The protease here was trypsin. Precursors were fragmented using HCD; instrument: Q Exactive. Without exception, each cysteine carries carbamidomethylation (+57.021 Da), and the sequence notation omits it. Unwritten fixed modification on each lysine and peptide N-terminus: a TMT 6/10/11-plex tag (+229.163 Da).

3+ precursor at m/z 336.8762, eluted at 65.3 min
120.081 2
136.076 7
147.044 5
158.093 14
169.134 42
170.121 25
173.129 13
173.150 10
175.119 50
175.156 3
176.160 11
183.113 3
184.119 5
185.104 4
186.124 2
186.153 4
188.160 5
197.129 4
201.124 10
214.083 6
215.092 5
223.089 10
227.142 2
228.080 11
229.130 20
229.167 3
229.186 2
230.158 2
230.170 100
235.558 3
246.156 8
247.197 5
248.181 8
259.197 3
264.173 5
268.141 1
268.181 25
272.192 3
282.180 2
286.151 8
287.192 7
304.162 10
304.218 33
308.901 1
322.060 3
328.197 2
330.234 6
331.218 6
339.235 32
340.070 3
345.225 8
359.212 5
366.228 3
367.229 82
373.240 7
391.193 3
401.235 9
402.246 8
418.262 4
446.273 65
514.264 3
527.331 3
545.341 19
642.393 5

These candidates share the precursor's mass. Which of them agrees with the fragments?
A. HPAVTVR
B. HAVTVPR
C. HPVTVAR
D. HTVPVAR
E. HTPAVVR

Answer C: HPVTVAR. Matched b and y ions by option: 5 for A, 5 for B, 9 for C, 6 for D and 4 for E.

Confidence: high
Peak identities:
158.093 y(1)-NH3
169.134 int. PV-CO
173.129 int. VT-CO
175.119 y(1)
183.113 int. VT-H2O
184.119 b(1)(2+)
197.129 int. PV
201.124 int. VT
229.130 y(2)-NH3
230.170 intact tag
246.156 y(2)
282.180 b(3)(2+)
328.197 y(3)-NH3
339.235 a(1)
345.225 y(3)
367.229 b(1)
446.273 y(4)
527.331 y(5)-H2O
545.341 y(5)
642.393 y(6)